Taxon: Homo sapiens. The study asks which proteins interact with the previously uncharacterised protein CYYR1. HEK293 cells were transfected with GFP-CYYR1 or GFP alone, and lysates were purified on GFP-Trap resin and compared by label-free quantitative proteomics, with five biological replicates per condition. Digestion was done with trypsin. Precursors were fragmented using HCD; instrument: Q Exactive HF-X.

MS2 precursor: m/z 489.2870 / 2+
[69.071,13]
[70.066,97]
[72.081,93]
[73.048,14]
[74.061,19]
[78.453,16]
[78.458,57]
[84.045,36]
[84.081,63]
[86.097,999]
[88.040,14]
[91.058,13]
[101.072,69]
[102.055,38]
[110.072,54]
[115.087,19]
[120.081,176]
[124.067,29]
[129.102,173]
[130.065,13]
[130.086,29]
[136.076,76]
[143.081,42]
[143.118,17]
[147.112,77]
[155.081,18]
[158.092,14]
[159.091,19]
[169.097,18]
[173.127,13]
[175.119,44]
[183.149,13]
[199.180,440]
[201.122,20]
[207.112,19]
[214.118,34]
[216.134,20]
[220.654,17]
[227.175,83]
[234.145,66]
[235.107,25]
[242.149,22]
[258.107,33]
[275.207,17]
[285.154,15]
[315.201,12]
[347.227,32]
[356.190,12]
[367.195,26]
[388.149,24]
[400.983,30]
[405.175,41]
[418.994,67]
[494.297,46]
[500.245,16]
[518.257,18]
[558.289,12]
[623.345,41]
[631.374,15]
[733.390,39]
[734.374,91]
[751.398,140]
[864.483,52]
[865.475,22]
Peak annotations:
| m/z | ion |
|---|---|
| 84.045 | imm. E-H2O |
| 84.081 | imm. K-NH3 |
| 86.097 | imm. L/I |
| 101.072 | imm. Q |
| 102.055 | imm. E |
| 120.081 | imm. F |
| 129.102 | y1-H2O |
| 130.086 | y1-NH3 |
| 147.112 | y1 |
| 173.127 | int LS-CO |
| 199.180 | a2 |
| 201.122 | int LS |
| 216.134 | y2-H2O |
| 227.175 | b2 |
| 234.145 | y2 |
| 242.149 | int IQ |
| 258.107 | int QE |
| 347.227 | y3 |
| 367.195 | y6-H2O++ |
| 405.175 | int QEF |
| 494.297 | y4 |
| 518.257 | int IQEF |
| 623.345 | y5 |
| 733.390 | y6-H2O |
| 734.374 | y6-NH3 |
| 751.398 | y6 |
| 864.483 | y7 |
Proposed sequence: IIQEFLSK
P(correct): 99%
Also possible: nothing close
PTMs: none; Molecular formula: C46H76N10O13; Mass error: +0.1 ppm; Protein: DNA mismatch repair protein Msh2 (MSH2, P43246); Position in protein: 883-890; Taxon: Homo sapiens; Stretches of unproven order: none